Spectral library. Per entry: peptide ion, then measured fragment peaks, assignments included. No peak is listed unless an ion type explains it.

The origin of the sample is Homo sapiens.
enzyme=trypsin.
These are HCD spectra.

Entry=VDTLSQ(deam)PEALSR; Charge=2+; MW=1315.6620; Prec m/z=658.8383
672.366	100.00 "y6"
888.442	79.00 "y8"
316.150	29.35 "b3"
298.139	23.90 "b3-H2O"
801.410	21.37 "y7"
215.102	18.16 "b2"
1001.525	13.61 "y9"
187.144	12.31 "TL-CO internal"
1102.573	8.85 "y10"
446.271	8.84 "y4"
411.223	7.39 "b4-H2O"
312.155	7.30 "DTL-H2O internal"
215.137	7.04 "TL internal"
217.082	6.33 "DT internal"
187.108	6.01 "a2"
262.150	5.82 "y2"
1217.601	5.68 "y11"
542.784	5.36 "y10-H2O(2+)"
870.427	4.69 "y8-H2O"
375.234	4.16 "y3"
783.400	3.59 "y7-H2O"
336.687	3.58 "y6(2+)"
627.295	3.55 "b6-H2O"
330.166	3.37 "DTL internal"
175.118	3.36 "y1"
498.254	3.06 "b5-H2O"
655.345	2.86 "y6-NH3"
Match probability: 99%

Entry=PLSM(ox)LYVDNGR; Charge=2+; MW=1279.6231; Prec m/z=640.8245
183.151	100.00 "a2"
1006.505	91.02 "y9-CH4SO"
723.348	90.82 "y6"
1070.503	69.58 "y9"
836.433	58.50 "y7"
346.186	53.71 "y3"
560.284	47.19 "y5"
211.146	37.67 "b2"
608.822	27.71 "parent-CH4SO(2+)"
461.212	22.03 "y4"
298.179	21.77 "b3"
558.298	21.03 "b5"
919.469	21.02 "y8-CH4SO"
445.215	19.31 "b4"
1119.591	18.33 "y10-CH4SO"
983.470	17.75 "y8"
235.077	15.48 "SM(ox) internal"
1183.592	14.95 "y10"
631.817	13.62 "parent-H2O(2+)"
348.161	13.18 "LSM(ox) internal"
530.307	12.14 "a5"
427.205	10.32 "b4-H2O"
136.077	8.77 "imm Y"
175.121	6.70 "y1"
Match probability: 99%

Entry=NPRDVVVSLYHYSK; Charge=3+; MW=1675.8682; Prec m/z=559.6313
681.367	100.00 "b6"
582.300	75.34 "b5"
129.102	71.96 "y1-H2O"
136.076	61.56 "imm Y"
110.071	55.21 "imm H"
897.446	43.25 "y7"
697.329	40.18 "y5"
397.209	31.47 "y3"
301.129	28.60 "YH internal"
201.123	28.27 "SL internal"
173.128	27.65 "SL-CO internal"
483.231	24.86 "b4"
534.267	24.05 "y4"
147.113	21.96 "y1"
199.107	21.93 "y3(2+)"
653.375	18.54 "a6"
130.086	16.12 "y1-NH3"
810.416	16.07 "y6"
996.513	15.12 "y8"
867.470	14.27 "b8"
449.224	12.81 "y7(2+)"
849.461	12.58 "b8-H2O"
Match probability: 99%